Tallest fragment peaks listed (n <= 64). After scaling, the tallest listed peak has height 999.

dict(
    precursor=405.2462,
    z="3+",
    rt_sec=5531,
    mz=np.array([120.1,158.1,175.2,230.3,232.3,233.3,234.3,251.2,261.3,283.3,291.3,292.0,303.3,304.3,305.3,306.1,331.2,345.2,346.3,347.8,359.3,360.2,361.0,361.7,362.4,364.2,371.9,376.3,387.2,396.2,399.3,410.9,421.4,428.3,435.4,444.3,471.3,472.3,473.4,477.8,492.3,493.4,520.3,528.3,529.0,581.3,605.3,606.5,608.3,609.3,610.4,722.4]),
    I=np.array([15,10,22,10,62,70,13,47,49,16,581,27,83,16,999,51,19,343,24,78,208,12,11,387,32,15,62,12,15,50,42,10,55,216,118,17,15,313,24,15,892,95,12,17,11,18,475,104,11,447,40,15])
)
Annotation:
305.3 b3++
492.3 y4
605.3 y5
609.3 b3
361.7 b4++
345.2 y3
472.3 b2
428.3 y7++
359.3 b1
435.4 b5++
606.5 y5 iso1
493.4 y4 iso1
303.3 y5++
371.9 y6++
232.3 y2
399.3 parent-H2O+++
610.4 b3 iso1
473.4 b2 iso1
175.2 y1
360.2 b1 iso1
Potential peptides:
1. (tmt)-ELHLFLGR (0.99)
Formula: C54[13C]4H93N14[15N]O13
Calculated monoisotopic mass: 1212.7182 Da
Bonds covered: 7 of 7
Precursor neutral mass: 1212.717 Da
Order taken from the database: none

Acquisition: Sample origin: Paratrimastix pyriformis. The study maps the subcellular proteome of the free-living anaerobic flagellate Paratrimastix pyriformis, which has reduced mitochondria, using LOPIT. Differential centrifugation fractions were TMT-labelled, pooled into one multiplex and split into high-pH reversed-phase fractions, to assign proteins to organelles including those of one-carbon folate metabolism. Recorded for this sample: material: cells; tmt channels: differential centrifugation subcellular fractions (LOPIT). The proteins underwent trypsin digestion. MS instrument: Orbitrap Fusion | fragmentation: CID. Fragment tolerance: 0.5 m/z.